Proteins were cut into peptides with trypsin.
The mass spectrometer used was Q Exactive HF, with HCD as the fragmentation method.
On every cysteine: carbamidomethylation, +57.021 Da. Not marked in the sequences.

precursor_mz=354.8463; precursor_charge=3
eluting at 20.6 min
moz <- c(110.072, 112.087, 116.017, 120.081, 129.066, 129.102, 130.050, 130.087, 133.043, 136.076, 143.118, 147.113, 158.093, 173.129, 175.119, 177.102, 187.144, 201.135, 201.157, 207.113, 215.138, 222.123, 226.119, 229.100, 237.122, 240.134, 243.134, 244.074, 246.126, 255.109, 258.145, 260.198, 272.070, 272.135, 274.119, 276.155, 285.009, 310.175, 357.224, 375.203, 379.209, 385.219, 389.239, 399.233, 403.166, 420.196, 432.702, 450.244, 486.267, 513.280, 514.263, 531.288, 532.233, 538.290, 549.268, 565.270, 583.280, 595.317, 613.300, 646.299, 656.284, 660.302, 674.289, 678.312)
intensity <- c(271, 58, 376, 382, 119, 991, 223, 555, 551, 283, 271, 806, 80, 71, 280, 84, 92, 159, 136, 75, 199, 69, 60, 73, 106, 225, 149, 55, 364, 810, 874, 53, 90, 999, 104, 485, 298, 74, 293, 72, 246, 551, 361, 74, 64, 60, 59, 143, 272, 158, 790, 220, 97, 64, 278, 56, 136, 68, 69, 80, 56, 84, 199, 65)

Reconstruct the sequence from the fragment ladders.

The precursor sits at m/z 354.8463 with charge 3+, so the neutral mass is 1061.517 Da.

y series, read from the C-terminus, starting from water plus a proton (19.018):
y1 147.113: +128.095 = K
y2 276.155: +129.042 = E
y3 389.239: +113.084 = L/I
y4 549.268: +160.029 = C(+57.02)
y5 678.312: +129.044 = E
Step from the last y ion to MH+: 384.21 = a gap, not read here

With a proton (1.007) as the starting point, the b ladder from the N-terminus reads:
b2 272.135: +271.128 = perhaps D + R (order unknown)
b3 385.219: +113.084 = L/I
b4 514.263: +129.044 = E
b5 674.289: +160.026 = C(+57.02)
Last b ion to whole peptide (MH+, less water): 370.22 = a gap, not read here

The steps fix (271.128 Da)LECLEK, where a mass stands for residues that they leave open. L stands for leucine or isoleucine, which have the same mass.

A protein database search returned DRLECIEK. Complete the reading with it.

271.128: DR, 271.128 by calculation
Peptide mass: 1061.518 Da (calculated).

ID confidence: firm
Fragment matches:
  112.087 imm R-NH3
  129.102 y1-H2O
  130.087 y1-NH3
  133.043 imm C(cam)
  147.113 y1
  215.138 internal-LE-CO
  243.134 internal-LE
  246.126 internal-CI-CO
  255.109 b2-NH3
  258.145 y2-H2O
  272.135 b2
  274.119 internal-CI
  276.155 y2
  357.224 a3
  385.219 b3
  389.239 y3
  399.233 internal-RLE
  403.166 internal-LEC
  486.267 a4
  514.263 b4
  549.268 y4
  646.299 a5
  656.284 b5-H2O
  660.302 y5-H2O
  674.289 b5
  678.312 y5